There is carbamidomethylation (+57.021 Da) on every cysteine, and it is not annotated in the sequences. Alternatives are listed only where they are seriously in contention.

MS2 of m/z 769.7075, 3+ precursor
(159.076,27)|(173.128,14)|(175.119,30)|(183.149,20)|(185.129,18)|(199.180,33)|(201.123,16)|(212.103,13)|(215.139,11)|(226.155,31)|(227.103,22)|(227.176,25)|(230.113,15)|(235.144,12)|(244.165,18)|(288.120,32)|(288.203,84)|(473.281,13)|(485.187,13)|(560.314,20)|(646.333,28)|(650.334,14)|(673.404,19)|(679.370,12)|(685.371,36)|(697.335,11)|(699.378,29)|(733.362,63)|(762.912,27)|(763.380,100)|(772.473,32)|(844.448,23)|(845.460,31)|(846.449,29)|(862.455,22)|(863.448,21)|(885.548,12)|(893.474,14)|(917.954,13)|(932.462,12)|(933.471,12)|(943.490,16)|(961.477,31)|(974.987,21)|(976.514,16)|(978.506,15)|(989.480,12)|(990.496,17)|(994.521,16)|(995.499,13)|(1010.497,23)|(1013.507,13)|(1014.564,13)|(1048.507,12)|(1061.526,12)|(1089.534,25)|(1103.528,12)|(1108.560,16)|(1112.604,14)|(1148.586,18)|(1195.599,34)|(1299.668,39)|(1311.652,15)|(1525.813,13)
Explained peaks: {"175.12": "y1", "288.20": "y2", "646.33": "y5", "733.36": "y6", "846.45": "y7", "961.48": "y8", "1089.53": "y9", "1299.67": "y11", "650.33": "y11^2", "762.91": "y13^2", "844.45": "y14^2", "917.95": "y15^2", "974.99": "y16^2", "1010.50": "y17^2", "1103.53": "y19^2", "159.08": "b2", "288.12": "b3", "978.51": "y17-CH4SO^2"}
Top hit: TGEANM[Oxidation]YPKPIQDLSGWDIR
Est. probability: 99%
Chemical formula: C101H155N27O33S | Calculated monoisotopic mass: 2306.1001 Da | Mass error: +0.2 ppm | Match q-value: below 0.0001 | Taxon: Nasonia vitripennis | Observed mass: 2306.101 Da
Apparently also in the isolation window: AASLSNTEDLFLTR, 2+, precursor 769.40. Ions: b3 230.11, y7 893.47, y8 994.52, y9 1108.56, y10 1195.60

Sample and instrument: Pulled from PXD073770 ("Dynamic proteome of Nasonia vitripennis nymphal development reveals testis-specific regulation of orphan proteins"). Sample: Nasonia vitripennis. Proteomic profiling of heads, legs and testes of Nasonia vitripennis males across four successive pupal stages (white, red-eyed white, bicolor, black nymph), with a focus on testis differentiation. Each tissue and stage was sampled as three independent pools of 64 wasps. Digestion protease: trypsin. The mass spectrometer used for acquisition was Q Exactive HF.